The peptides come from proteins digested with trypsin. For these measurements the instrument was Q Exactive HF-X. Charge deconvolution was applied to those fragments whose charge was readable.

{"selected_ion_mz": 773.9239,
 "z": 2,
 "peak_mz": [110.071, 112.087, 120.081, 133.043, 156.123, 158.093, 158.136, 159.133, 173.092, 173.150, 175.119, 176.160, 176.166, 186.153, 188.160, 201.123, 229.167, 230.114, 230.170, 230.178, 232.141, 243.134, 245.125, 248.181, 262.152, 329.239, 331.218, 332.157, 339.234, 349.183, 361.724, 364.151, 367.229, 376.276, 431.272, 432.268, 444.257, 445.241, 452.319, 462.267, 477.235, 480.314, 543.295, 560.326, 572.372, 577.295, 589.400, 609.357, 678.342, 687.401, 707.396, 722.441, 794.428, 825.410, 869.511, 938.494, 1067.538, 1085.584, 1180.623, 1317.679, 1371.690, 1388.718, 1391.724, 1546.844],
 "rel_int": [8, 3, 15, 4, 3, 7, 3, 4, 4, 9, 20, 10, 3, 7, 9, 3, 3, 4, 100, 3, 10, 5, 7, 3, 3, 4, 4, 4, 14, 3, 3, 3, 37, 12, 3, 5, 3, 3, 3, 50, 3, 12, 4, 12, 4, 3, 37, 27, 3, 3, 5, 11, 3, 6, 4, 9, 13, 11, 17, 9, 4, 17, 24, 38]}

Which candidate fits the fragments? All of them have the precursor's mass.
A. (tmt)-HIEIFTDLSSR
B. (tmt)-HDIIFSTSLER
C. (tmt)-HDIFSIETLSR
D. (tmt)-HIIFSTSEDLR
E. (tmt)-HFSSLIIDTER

Best fit: A
Matched b and y ions per candidate: 17 for A, 3 for B, 4 for C, 5 for D and 3 for E.

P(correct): 0.99
Peak assignments: 230.170 [tag ion] | 462.267 [y4] | 1546.844 [precursor] | 367.229 [b1] | 609.357 [b3] | 175.119 [y1] | 1180.623 [y10] | 120.081 [F immonium] | 339.234 [a1] | 1067.538 [y9] | 480.314 [b2] | 1085.584 [b7] | 722.441 [b4] | 938.494 [y8] | 110.071 [H immonium] | 245.125 [y2-NH3] | 158.093 [y1-NH3] | 825.410 [y7] | 243.134 [int(IE)] | 332.157 [y3-NH3] | 869.511 [b5] | 543.295 [b7++] | 262.152 [y2] | 444.257 [y4-H2O] | 364.151 [int(FTD)] | 112.087 [R-NH3 immonium] | 349.183 [y3] | 577.295 [y5] | 445.241 [y4-NH3] | 452.319 [a2] | 201.123 [int(LS)] | 678.342 [y6] | 477.235 [int(IFTD)]